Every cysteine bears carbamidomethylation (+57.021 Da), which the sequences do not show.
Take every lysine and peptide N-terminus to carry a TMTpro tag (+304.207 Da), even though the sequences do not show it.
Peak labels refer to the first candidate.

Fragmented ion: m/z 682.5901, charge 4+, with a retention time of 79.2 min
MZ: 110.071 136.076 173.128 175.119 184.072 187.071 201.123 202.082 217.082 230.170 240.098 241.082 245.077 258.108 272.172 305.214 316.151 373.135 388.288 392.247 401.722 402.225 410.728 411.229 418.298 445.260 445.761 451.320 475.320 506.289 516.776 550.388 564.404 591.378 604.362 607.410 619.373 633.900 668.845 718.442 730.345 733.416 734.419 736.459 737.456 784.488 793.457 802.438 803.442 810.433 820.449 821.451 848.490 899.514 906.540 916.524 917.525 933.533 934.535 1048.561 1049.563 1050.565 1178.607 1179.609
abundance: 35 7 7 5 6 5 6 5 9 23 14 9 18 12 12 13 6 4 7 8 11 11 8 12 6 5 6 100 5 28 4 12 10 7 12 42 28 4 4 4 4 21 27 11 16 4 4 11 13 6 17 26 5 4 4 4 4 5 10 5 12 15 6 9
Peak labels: 110.07 (imm(H)), 136.08 (imm(Y)), 305.21 (cleaved tag), 418.30 (b1), 451.32 (y1), 475.32 (b2), 564.40 (y2), 604.36 (b3), 730.35 (b10 2+), 784.49 (y4), 899.51 (y5)
Proposed peptide: LGECTEEAHQMTHDGYLK
Match probability: 0.90
Chemical formula: C104[13C]14H185N27[15N]4O38S2
Monoisotopic mass: 2726.3289 Da
Matched intensity: 26%
Bonds covered: 8 of 17
From protein: F-box DNA helicase 1 (FBH1, Q8NFZ0)
Organism: Homo sapiens
Order not fixed by the main ion series: C4-Q10, M11-H13, G15-Y16
Looks chimeric with: SNLNSLDEQEGVK (3+, m/z 681.04): 506.29 (b2), 550.39 (y2), 607.41 (y3), 619.37 (b3), 733.42 (b4), 820.45 (b5), 933.53 (b6), 1048.56 (b7)

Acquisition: This sample is of Homo sapiens origin. The digesting enzyme was trypsin. Acquired on Orbitrap Exploris 480 with HCD.